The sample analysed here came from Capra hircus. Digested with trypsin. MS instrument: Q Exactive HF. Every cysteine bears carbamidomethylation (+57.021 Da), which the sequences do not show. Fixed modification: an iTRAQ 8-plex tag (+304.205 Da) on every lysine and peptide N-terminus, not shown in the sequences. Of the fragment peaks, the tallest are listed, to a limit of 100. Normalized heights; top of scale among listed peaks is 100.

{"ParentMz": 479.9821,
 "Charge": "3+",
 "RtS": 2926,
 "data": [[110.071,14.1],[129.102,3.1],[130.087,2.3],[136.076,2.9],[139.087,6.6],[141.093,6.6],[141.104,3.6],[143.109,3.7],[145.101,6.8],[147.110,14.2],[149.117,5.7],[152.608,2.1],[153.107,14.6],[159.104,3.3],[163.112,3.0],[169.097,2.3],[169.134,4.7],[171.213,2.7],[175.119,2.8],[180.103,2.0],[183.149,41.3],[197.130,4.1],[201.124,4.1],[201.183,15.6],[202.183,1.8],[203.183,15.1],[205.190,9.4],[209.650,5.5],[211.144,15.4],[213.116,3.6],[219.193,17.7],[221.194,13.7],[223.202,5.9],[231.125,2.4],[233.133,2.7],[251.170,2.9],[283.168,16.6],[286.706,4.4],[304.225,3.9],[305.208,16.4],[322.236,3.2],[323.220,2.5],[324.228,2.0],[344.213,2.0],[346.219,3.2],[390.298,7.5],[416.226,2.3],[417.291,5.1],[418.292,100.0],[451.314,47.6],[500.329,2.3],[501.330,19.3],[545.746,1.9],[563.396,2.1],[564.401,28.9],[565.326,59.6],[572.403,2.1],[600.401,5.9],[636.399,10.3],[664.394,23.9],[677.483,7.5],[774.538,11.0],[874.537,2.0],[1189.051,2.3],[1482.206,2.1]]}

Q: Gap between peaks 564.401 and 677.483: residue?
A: The separation is 113.082, consistent with leucine or isoleucine (L/I) at residue mass 113.084.

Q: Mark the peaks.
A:
* 451.314 = y1+ +K
* 564.401 = y2+ +L
* 677.483 = y3+ +L
* 774.538 = y4+ +P
* 418.292 = b1+ +L
* 565.326 = b2+ +M[Oxidation]
* 664.394 = b3+ +V
* 874.537 = b5+ +PL
* 501.330 = b2-CH4SO+
* 600.401 = b3-CH4SO+
* 390.298 = a1+
* 636.399 = a3+
* 183.149 = int. PL-CO
* 211.144 = int. PL
* 324.228 = int. PLL
* 305.208 = tag ion

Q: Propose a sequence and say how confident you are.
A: LM[Oxidation]VPLLK, probability 99%

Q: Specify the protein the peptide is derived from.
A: Ran-binding protein 6 (RANBP6, A0A8C2RZ07), residues 714 to 720 (shared; other genes: 7).